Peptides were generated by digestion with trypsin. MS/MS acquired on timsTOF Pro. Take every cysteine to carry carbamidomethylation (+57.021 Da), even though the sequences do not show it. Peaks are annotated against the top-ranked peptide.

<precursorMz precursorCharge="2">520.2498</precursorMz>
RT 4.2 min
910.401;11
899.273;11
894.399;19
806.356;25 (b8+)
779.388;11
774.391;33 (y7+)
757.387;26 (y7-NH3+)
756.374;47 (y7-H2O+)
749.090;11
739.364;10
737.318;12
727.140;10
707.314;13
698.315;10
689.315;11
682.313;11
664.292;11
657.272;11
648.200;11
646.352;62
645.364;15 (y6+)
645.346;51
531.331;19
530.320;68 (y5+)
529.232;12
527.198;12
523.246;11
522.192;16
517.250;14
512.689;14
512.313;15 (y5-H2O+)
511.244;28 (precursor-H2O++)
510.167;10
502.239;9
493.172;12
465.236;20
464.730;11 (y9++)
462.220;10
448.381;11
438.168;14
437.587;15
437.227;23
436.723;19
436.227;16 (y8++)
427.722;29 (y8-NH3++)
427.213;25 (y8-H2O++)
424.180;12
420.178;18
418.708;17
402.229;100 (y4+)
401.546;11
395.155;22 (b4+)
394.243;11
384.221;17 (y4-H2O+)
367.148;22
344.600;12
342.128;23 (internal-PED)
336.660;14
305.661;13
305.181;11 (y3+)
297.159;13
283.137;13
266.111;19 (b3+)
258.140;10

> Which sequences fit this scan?
(-17.03)-QGPEDKPASK
Probability correct: 99%

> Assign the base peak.
Peak m/z 402.229 -> y4+: the last 4 residues (PASK), charge 1+.